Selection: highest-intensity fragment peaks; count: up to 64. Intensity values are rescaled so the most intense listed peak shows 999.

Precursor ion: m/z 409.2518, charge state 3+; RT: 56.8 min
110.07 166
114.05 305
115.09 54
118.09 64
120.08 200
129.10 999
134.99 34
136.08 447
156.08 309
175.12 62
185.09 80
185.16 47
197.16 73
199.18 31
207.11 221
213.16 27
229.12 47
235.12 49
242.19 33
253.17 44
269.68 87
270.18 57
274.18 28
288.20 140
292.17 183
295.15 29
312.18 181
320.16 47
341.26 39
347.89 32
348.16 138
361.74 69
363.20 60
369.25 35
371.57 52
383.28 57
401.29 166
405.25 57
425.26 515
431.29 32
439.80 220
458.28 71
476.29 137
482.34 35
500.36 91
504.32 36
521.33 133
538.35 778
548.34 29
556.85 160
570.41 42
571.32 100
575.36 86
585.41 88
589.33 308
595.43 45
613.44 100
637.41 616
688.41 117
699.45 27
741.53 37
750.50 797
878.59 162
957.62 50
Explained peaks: 156.08 [y1], 312.18 [y2], 425.26 [y3], 538.35 [y4], 269.68 [y4++], 637.41 [y5], 750.50 [y6], 878.59 [y7], 439.80 [y7++], 521.33 [y8++], 347.89 [y8+++], 556.85 [y9++], 371.57 [y9+++], 114.05 [b1], 185.09 [b2], 348.16 [b3], 589.33 [b5], 688.41 [b6], 295.15 [y2-NH3], 431.29 [y7-NH3++], 548.34 [y9-NH3++], 571.32 [b5-H2O], 320.16 [a3], 185.16 [int LV-CO], 213.16 [int LV], 242.19 [int KL], 292.17 [int YK], 341.26 [int KLV], 363.20 [int AYK], 383.28 [int LIR], 405.25 [int YKL], 482.34 [int VLIR], 504.32 [int YKLV], 110.07 [Imm-H], 136.08 [Imm-Y]
Peptide call: [Acetyl]-AAYKLVLIRH - high
PTMs: acetylation on the N-terminus
Backbone bonds with an ion: 9 of 9
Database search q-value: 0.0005
Precursor neutral mass: 1224.734 Da
Order not shown by the fragments: none

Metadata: Organisms in this study: Escherichia coli and Homo sapiens. Conditions of this sample: strain: A549; material: cells. Was there a digestion step? No, the peptides were measured without protease treatment. Fragment spectra were generated by HCD and measured on Orbitrap Exploris 480.